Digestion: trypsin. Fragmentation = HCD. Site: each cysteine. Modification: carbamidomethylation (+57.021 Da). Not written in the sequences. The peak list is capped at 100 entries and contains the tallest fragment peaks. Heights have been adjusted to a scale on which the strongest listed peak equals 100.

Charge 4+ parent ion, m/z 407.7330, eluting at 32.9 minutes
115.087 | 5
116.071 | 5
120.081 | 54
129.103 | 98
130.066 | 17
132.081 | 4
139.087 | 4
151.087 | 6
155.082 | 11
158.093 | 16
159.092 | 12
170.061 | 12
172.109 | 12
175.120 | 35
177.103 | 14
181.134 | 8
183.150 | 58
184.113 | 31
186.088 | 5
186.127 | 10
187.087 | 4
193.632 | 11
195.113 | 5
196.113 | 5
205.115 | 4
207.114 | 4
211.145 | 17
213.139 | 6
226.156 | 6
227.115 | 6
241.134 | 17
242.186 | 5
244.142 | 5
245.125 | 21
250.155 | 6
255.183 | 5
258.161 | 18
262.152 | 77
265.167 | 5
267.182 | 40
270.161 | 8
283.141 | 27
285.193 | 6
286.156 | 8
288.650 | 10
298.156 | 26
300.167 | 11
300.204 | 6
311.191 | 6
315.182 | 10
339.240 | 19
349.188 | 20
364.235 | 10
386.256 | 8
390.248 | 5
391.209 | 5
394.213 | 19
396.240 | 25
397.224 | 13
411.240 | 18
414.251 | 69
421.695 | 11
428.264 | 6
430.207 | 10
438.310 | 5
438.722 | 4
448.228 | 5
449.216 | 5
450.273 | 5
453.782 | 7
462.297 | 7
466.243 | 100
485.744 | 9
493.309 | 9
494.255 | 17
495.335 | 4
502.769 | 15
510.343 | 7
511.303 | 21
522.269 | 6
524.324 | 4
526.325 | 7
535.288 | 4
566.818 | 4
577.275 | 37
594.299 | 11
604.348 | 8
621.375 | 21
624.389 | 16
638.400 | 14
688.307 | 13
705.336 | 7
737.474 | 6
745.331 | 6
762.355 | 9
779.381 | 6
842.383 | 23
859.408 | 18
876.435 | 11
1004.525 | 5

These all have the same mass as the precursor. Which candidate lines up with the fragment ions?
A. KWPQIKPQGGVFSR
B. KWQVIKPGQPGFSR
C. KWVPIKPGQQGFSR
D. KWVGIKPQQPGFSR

Choice C, KWVPIKPGQQGFSR. Counting the matched b and y ions gives 5 for A, 6 for B, 16 for C and 7 for D.

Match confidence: 99%
Explained peaks: 175.120: y1, 262.152: y2, 205.115: y3 2+, 466.243: y4, 594.299: y5, 779.381: y7, 876.435: y8, 438.722: y8 2+, 1004.525: y9, 502.769: y9 2+, 315.182: b2, 158.093: b2 2+, 414.251: b3, 511.303: b4, 624.389: b5, 453.782: b8 2+, 244.142: y2-H2O, 245.125: y2-NH3, 391.209: y3-H2O, 448.228: y4-H2O, 449.216: y4-NH3, 577.275: y5-NH3, 288.650: y5-H2O 2+, 705.336: y6-NH3, 762.355: y7-NH3, 859.408: y8-NH3, 430.207: y8-NH3 2+, 494.255: y9-NH3 2+, 298.156: b2-NH3, 396.240: b3-H2O, 397.224: b3-NH3, 386.256: a3, 155.082: internal PG, 183.150: internal PI-CO, 186.088: internal GQ, 211.145: internal PI, 226.156: internal KP, 242.186: internal IK, 258.161: internal WV-CO, 283.141: internal PGQ, 286.156: internal WV, 339.240: internal PIK, 438.310: internal VPIK, 621.375: internal PIKPGQ, 120.081: imm F, 159.092: imm W